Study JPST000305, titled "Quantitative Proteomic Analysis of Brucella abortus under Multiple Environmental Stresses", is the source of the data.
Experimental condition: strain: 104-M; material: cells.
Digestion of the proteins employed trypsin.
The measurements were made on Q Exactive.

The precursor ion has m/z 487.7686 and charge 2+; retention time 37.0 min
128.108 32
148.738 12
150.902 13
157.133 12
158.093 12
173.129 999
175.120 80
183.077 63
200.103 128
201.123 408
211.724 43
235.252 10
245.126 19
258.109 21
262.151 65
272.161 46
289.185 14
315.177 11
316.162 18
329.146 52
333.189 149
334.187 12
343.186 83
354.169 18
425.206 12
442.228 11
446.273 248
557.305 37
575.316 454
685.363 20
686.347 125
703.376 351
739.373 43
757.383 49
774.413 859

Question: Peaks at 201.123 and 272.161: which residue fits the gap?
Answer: Difference 71.038, in line with alanine (A) (residue mass 71.037).

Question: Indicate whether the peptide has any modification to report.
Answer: Modifications to report: none.

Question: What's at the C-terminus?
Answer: Arginine, R.

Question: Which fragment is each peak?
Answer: 175.12 -> y(1), 262.15 -> y(2), 333.19 -> y(3), 446.27 -> y(4), 575.32 -> y(5), 703.38 -> y(6), 774.41 -> y(7), 201.12 -> b(2), 272.16 -> b(3), 158.09 -> y(1)-NH3, 245.13 -> y(2)-NH3, 315.18 -> y(3)-H2O, 316.16 -> y(3)-NH3, 557.31 -> y(5)-H2O, 685.36 -> y(6)-H2O, 686.35 -> y(6)-NH3, 343.19 -> y(6)-H2O²⁺, 757.38 -> y(7)-NH3, 173.13 -> a(2), 200.10 -> AQ internal, 258.11 -> QE internal, 329.15 -> AQE internal, 442.23 -> LAQE internal

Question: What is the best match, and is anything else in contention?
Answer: SLAQEIASR
Match probability: 99%
Other contenders: none in contention

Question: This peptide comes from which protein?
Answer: 3-oxoacyl-[acyl-carrier-protein] reductase (fabG, Q57EQ9), residues 165 to 173.

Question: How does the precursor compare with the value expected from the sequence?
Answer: theoretical_mz=487.7669; error=+3.5 ppm.

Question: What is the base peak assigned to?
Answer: m/z 173.129 is a(2): the first 2 residues (SL), charge 1+, minus CO.